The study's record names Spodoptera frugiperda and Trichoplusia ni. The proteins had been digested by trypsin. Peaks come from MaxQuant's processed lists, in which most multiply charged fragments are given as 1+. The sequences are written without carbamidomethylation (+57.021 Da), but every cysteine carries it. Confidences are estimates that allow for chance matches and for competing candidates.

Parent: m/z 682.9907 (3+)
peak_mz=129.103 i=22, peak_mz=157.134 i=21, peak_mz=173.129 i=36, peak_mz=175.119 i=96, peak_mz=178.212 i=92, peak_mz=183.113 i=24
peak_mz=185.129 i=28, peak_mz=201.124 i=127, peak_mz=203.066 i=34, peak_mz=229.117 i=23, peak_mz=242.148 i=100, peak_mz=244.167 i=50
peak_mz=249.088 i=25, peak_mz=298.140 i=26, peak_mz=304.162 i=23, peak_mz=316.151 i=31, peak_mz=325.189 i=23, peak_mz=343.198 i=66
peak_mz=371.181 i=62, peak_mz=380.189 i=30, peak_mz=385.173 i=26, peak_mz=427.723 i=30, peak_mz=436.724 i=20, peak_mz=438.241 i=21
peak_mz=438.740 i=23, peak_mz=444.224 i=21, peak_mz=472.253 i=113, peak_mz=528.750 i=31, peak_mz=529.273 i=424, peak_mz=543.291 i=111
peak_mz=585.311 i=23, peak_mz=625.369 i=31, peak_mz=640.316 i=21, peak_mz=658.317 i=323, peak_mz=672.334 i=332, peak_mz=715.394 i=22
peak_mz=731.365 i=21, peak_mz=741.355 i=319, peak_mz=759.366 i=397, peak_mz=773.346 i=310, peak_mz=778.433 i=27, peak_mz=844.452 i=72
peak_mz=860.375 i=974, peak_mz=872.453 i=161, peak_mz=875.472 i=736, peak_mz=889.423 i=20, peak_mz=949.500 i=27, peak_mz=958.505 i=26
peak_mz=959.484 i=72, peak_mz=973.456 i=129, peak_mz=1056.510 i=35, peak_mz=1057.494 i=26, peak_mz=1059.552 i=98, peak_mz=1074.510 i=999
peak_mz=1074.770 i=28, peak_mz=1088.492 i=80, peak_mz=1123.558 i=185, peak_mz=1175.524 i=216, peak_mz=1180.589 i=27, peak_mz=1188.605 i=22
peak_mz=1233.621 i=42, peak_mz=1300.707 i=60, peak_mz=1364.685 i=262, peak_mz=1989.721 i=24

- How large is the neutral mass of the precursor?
  Evaluating 3 × (m/z − 1.00728) gives 2045.950 Da.

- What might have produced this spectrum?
  RAESVESLSDISDEGPAER (secure)

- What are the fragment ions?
  173.129 -> int SL-CO, 175.119 -> y1, 183.113 -> int SL-H2O, 201.124 -> int SL, 203.066 -> int SD, 229.117 -> int VE, 298.140 -> int PAE, 304.162 -> y2, 316.151 -> int ESV, 371.181 -> b7-H2O++, 380.189 -> b7++, 427.723 -> b8-H2O++, 436.724 -> b8++, 444.224 -> b4, 472.253 -> y4, 528.750 -> b10-H2O++, 529.273 -> y5, 543.291 -> b5, 640.316 -> y6-H2O, 658.317 -> y6, 672.334 -> b6, 741.355 -> b7-H2O, 759.366 -> b7, 773.346 -> y7, 844.452 -> a8, 860.375 -> y8, 872.453 -> b8, 959.484 -> b9, 973.456 -> y9, 1056.510 -> b10-H2O, 1057.494 -> b10-NH3, 1074.510 -> b10, 1088.492 -> y10, 1175.524 -> y11